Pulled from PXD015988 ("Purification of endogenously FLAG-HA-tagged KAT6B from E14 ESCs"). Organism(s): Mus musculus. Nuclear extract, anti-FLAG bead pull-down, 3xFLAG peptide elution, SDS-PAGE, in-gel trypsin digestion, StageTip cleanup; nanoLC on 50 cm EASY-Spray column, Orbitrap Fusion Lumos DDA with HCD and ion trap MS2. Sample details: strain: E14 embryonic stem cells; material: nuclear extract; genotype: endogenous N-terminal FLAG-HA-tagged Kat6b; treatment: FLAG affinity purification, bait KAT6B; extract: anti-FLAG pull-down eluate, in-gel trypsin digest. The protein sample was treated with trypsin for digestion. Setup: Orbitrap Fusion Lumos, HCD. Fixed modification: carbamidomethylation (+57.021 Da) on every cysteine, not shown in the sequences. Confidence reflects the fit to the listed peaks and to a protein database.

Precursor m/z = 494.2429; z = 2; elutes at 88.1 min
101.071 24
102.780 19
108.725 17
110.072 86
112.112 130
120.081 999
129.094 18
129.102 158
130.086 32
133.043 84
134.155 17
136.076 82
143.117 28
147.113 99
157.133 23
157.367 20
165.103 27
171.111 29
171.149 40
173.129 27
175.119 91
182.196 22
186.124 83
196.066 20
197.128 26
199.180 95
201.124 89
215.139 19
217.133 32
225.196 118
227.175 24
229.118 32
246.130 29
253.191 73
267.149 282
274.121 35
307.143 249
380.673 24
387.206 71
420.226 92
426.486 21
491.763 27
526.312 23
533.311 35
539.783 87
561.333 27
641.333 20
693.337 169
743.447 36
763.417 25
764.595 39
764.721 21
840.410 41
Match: FFCLLCK
Posterior probability: 99%
Close rivals: none found
Modifications: only the fixed ones; Chemical formula: C46H70N10O10S2; Calculated monoisotopic mass: 986.4718 Da; Mass error: -0.5 ppm; Explained intensity: 61%; Backbone bonds with an ion: 6 of 6; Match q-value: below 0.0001; Taxon: Mus musculus
Ions assigned:
120.081	imm(F)
129.102	y1-H2O
130.086	y1-NH3
133.043	imm(C(cam))
147.113	y1
199.180	int. LL-CO
227.175	int. LL
267.149	a2
274.121	int. CL
307.143	y2
387.206	int. CLL
420.226	y3
533.311	y4
693.337	y5
840.410	y6